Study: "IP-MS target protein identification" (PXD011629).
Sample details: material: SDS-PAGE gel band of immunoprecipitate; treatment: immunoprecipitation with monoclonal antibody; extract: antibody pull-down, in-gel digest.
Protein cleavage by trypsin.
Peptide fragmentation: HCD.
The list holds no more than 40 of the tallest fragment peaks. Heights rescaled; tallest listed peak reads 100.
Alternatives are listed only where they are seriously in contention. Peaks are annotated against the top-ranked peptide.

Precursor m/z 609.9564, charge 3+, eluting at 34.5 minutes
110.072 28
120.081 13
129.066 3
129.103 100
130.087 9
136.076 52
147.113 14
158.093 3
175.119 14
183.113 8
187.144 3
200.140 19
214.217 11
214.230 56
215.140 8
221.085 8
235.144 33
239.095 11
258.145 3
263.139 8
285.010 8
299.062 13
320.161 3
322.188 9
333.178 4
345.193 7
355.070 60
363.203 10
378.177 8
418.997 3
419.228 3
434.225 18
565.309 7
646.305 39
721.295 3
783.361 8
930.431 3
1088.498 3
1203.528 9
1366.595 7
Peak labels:
y1 +K 147.113
y3 +GE 333.178
y4 +T 434.225
y6 +PD 646.305
y7 +H 783.361
y8 +F 930.431
y10 +SA 1088.498
y11 +D 1203.528
y12 +Y 1366.595
b2 +AK 200.140
b3 +Y 363.203
y1-H2O 129.103
y1-NH3 130.087
y2-H2O 258.145
b2-NH3 183.113
b3-H2O 345.193
internal-YV-CO 235.144
internal-YV 263.139
imm(H) 110.072
imm(F) 120.081
imm(Y) 136.076
Likeliest peptide: AKYVYDSAFHPDTGEK - 0.99
Mods: none
Calculated monoisotopic mass: 1826.8475 Da
Precursor mass error: -0.1 ppm
Bond coverage: 11 of 15
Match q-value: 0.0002
Source protein: Sideroflexin-3 (SFXN3, Q9BWM7)
Protein's organism: Homo sapiens